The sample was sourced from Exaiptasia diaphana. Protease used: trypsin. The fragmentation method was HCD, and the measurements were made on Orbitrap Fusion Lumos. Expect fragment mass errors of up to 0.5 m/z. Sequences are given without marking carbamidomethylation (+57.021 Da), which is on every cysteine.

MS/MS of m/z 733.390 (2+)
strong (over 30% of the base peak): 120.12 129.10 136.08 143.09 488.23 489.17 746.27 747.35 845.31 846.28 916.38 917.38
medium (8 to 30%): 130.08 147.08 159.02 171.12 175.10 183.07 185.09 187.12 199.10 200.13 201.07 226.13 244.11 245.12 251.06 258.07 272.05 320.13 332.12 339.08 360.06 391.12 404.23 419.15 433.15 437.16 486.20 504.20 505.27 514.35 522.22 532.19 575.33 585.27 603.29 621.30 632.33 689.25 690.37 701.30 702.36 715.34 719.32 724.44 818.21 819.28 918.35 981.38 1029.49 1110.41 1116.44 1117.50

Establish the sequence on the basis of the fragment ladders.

Precursor: m/z 733.390; charge: 2+; neutral mass: 1464.765 Da.

In the y series, reading runs from the C-terminus and begins at water plus a proton (19.018):
y1 147.08: +128.06 = K/Q
y3 391.12: +244.04 = a gap, perhaps D + E, or F + P, or L/I + M, or M(+15.99) + P
y4 488.23: +97.11 = P
y5 575.33: +87.10 = S
y6 632.33: +57.00 = G
y7 689.25: +56.92 = G
y8 746.27: +57.02 = G
y9 845.31: +99.04 = V
y10 916.38: +71.07 = A
y11 1029.49: +113.11 = L/I
y12 1116.44: +86.95 = S
The whole peptide (MH+) lies 349.33 above the last y ion, matching a gap, perhaps W + Y

Reading the b ions from the N-terminus, with a proton (1.007) as the start:
b 187.12: +186.11 = a gap, perhaps W, or A + D, or E + G, or S + V
b 437.16: +250.04 = a gap, perhaps H + L/I, or S + Y
b 621.30: +184.14 = a gap, perhaps A + L/I, or P + S

Between the cleavages of b 187.12 and y 1116.44, by the precursor mass: 163.22 = Y

From these steps alone: <186.11>YSLAVGGGSP<244.04>(K/Q). I and L are not distinguished.

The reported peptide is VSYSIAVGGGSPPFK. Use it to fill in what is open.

186.11 = VS (calculated 186.100)
244.04 = PF (calculated 244.121)
Whole peptide: calculated 1464.761 Da, measured 1464.765.

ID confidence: 0.99
Peak identities: imm(F) = 120.12, y1-H2O = 129.10, imm(Y) = 136.08, y1 = 147.08, a2 = 159.02, b2 = 187.12, b3-H2O = 332.12, y3 = 391.12, b4-H2O = 419.15, b4 = 437.16, y4 = 488.23, y4 isotope = 489.17, a5 = 522.22, b5-H2O = 532.19, y5 = 575.33, b6-H2O = 603.29, b6 = 621.30, y6 = 632.33, y7 = 689.25, b7-H2O = 702.36, p-H2O++ = 724.44, y8 = 746.27, y8 isotope = 747.35, y9 = 845.31, y9 isotope = 846.28, y10 = 916.38, y10 isotope = 917.38, y11 = 1029.49, y12 = 1116.44, y12 isotope = 1117.50